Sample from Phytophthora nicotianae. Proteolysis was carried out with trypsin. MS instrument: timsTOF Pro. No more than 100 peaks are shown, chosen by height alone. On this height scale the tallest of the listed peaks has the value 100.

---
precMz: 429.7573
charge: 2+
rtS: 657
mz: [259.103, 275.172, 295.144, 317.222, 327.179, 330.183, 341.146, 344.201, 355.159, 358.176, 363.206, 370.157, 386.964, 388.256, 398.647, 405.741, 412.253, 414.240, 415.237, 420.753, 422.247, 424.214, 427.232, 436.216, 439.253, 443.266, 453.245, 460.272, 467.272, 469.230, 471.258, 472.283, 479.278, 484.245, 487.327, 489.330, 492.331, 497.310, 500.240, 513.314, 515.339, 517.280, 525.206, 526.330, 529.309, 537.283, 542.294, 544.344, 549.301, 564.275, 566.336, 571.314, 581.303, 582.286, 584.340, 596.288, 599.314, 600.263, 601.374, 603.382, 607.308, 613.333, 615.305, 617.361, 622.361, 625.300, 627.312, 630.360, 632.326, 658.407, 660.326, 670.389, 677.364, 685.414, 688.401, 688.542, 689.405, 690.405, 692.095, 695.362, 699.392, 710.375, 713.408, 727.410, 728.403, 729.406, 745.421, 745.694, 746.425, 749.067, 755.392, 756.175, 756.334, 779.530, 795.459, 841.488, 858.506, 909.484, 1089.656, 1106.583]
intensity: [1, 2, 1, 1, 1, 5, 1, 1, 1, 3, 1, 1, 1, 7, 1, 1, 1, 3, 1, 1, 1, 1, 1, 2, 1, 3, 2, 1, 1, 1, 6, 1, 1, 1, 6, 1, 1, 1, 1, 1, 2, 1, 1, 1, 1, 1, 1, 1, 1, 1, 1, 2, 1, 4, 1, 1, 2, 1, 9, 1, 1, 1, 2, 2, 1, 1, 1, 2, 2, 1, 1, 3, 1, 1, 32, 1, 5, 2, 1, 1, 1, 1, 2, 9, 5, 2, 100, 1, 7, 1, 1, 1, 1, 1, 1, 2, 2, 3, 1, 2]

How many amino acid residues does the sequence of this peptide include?
It has 8 residues.

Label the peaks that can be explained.
  275.172 y(2)
  388.256 y(3)
  487.327 y(4)
  601.374 y(5)
  688.401 y(6)
  745.421 y(7)
  471.258 b(5)
  584.340 b(6)
  670.389 y(6)-18
  727.410 y(7)-18
  728.403 y(7)-17
  355.159 b(4)-17
  453.245 b(5)-18
  566.336 b(6)-18
  443.266 a(5)
  420.753 precursor-18^2
  858.506 precursor
  259.103 int GSN
  358.176 int GSNV
  689.405 y(6) 13C
  690.405 y(6) 13C2
  729.406 y(7)-17 13C
  746.425 y(7) 13C

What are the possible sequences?
LGSNVLQK
Chance of being right: 99%